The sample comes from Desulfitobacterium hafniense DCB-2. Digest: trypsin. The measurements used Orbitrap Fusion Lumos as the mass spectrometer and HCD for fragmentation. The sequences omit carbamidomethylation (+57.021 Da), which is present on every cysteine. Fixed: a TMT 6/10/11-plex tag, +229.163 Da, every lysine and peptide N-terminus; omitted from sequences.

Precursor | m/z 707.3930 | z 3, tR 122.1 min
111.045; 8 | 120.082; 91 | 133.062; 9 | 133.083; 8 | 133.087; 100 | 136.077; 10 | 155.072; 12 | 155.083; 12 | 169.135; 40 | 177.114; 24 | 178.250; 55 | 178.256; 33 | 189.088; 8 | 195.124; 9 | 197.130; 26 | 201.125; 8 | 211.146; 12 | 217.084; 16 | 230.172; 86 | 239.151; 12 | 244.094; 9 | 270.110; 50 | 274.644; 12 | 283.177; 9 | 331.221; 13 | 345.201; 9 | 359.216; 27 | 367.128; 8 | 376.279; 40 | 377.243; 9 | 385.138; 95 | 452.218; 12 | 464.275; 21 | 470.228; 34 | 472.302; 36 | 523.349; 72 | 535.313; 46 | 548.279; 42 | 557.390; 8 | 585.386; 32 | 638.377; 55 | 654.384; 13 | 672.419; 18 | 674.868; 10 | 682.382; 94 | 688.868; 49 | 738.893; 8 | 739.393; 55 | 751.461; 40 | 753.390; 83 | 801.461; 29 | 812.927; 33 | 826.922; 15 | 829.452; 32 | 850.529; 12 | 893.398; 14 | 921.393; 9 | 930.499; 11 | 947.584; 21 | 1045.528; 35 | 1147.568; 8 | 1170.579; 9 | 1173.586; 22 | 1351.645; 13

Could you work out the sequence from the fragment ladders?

Precursor neutral mass is 2119.157 Da (m/z 707.3930, charge state 3+).

y-ion ladder, read starting at the C-terminus, from H2O plus a proton (19.018):
y1 376.279: +357.261 = K(+229.16)
y2 523.349: +147.070 = F
y3 638.377: +115.028 = D
y4 751.461: +113.084 = L/I
y5 850.529: +99.068 = V
y6 947.584: +97.055 = P
Last y -> MH+ (whole peptide): 1172.58 = a gap that this step does not resolve

From the N-terminus, the b series, with one proton (1.007) as its origin:
b1 377.243: +376.236 = F with the terminal +229.16
b2 464.275: +87.032 = S
b3 535.313: +71.038 = A
b4 682.382: +147.069 = F
b5 829.452: +147.070 = F
b6 930.499: +101.047 = T
b7 1045.528: +115.029 = D
b8 1173.586: +128.058 = Q

We match the spectrum to FSAFFTDQPVIDFK, calculated mass 2119.140 Da. Caveat: nothing in these steps tells L from I.

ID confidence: 0.99
Fragment assignments:
682.382	b4+
120.082	immonium F
230.172	intact tag
523.349	y2+
638.377	y3+
535.313	b3+
376.279	y1+
751.461	y4+
1045.528	b7+
829.452	b5+
801.461	a5+
1173.586	b8+
947.584	y6+
464.275	b2+
654.384	a4+
850.529	y5+
930.499	b6+
377.243	b1+